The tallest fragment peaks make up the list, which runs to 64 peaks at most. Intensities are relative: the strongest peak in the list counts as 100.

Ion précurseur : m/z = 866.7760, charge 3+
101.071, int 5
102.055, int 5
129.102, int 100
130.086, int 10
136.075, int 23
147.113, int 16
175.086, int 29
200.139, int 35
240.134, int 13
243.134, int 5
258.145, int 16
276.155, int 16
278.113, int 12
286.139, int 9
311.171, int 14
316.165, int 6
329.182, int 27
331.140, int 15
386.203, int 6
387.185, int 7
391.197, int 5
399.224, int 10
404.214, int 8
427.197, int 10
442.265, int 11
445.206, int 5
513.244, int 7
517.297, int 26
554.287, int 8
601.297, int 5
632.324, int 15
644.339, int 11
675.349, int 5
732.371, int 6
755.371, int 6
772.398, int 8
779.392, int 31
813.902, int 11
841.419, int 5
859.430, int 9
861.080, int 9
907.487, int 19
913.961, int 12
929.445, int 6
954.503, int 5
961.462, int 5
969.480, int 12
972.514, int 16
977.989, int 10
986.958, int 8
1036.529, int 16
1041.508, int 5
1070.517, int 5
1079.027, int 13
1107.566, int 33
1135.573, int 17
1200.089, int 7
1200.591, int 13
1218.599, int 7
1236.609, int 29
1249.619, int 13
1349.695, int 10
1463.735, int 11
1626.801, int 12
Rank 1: AKELW[+15.9949]QSIYNLEAEKFDLQEK - 90%
Modified residues: oxidation on W5 | Formula: C118H180N28O38 | Monoisotopic mass: 2597.3013 Da | Precursor error: +1.9 ppm | Bonds covered: 19 of 20 | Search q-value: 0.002 | Source protein: Troponin T, cardiac muscle (TNNT2, P45379) | Residues: 243-263 | Neutral mass: 2597.306 Da | Residues whose order the peaks leave open: A1-K2
Fragment assignments: imm Q (101.07), imm E (102.06), y(1)-H2O+ (129.10), y(1)-NH3+ (130.09), imm Y (136.08), y(1)+ (147.11), b(2)+ (200.14), internal EL (243.13), y(2)-H2O+ (258.15), y(2)+ (276.16), internal YN (278.11), b(3)-H2O+ (311.17), internal LW[+15.9949] (316.17), b(3)+ (329.18), internal W[+15.9949]Q (331.14), y(3)-H2O+ (386.20), y(3)-NH3+ (387.19), internal IYN (391.20), y(3)+ (404.21), internal ELW[+15.9949]-H2O (427.20), b(4)+ (442.27), internal ELW[+15.9949] (445.21), y(4)+ (517.30), y(9)++ (554.29), y(5)+ (632.32), b(5)+ (644.34), y(11)++ (675.35), y(12)++ (732.37), b(6)-NH3+ (755.37), b(6)+ (772.40), y(6)+ (779.39), y(13)++ (813.90), b(7)-H2O+ (841.42), b(7)+ (859.43), y(7)+ (907.49), y(15)++ (913.96), b(8)-H2O+ (954.50), y(16)-NH3++ (969.48), b(8)+ (972.51), y(16)++ (977.99), y(8)+ (1036.53), b(17)++ (1041.51), y(17)-NH3++ (1070.52), y(17)++ (1079.03), y(9)+ (1107.57), b(9)+ (1135.57), y(19)++ (1200.09), y(19)++ isotope (1200.59), y(10)-H2O+ (1218.60), y(10)+ (1236.61), b(10)+ (1249.62), y(11)+ (1349.70), y(12)+ (1463.74), y(13)+ (1626.80)

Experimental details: The analysed material came from Homo sapiens. Cleavage enzyme: trypsin. Instrument: Q Exactive, HCD.